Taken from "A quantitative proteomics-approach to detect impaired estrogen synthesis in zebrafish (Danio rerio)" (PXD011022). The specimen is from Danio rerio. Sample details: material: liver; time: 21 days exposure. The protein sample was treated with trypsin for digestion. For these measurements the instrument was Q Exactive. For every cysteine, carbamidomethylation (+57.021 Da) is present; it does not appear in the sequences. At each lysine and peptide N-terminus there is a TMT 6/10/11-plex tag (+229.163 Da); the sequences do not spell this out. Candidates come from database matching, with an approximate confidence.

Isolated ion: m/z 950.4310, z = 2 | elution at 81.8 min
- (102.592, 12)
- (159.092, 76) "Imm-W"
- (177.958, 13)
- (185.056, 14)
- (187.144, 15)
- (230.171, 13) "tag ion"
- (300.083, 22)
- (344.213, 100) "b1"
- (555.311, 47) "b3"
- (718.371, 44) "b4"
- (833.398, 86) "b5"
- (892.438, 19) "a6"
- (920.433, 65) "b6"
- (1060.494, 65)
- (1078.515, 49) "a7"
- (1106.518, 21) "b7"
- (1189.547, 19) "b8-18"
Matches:
1) NPNYDSWTIDSDIM (90%)
Chemical formula: C80[13C]4H123N18[15N]O29S
Error: -4.5 ppm
Backbone bonds with an ion: 6 of 13
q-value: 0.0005
Protein match: Serine protease 59, tandem duplicate 2 isoform X1 (prss59.2, A0AC58HF42)
Organism: Danio rerio
Neutral mass: 1898.847 Da
Termini: one end was not made by the enzyme